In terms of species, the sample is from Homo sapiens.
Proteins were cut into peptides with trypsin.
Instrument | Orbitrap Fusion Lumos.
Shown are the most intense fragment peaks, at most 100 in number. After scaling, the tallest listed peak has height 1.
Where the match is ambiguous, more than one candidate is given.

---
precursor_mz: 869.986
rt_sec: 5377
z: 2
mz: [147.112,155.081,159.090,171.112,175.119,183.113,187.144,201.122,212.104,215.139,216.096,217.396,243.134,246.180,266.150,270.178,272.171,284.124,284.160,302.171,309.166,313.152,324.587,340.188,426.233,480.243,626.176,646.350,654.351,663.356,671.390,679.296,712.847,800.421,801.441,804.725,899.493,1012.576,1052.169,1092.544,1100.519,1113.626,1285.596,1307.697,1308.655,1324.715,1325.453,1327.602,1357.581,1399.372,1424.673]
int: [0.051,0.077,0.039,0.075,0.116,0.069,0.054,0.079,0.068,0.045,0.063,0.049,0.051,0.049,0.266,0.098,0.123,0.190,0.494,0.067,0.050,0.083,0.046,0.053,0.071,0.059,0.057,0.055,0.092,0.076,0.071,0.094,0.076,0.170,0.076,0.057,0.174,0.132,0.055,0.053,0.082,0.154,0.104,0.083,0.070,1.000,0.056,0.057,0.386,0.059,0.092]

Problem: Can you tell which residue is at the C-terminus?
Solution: Arginine, symbol R.

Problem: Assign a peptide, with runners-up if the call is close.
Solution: VTTLPNTLVENTALPR
Probability correct: 0.99

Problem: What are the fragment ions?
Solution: 175.119 y1+, 183.113 b2-H2O+, 187.144 TL-CO internal, 201.122 b2+, 212.104 PN internal, 215.139 TL internal, 216.096 NT internal, 272.171 y2+, 284.160 b3-H2O+, 302.171 b3+, 313.152 PNT internal, 426.233 TLPN internal, 654.351 y6-NH3+, 671.390 y6+, 800.421 y7+, 899.493 y8+, 1012.576 y9+, 1113.626 y10+, 1307.697 y12-NH3+, 1324.715 y12+

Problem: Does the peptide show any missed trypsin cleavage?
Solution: The peptide contains none.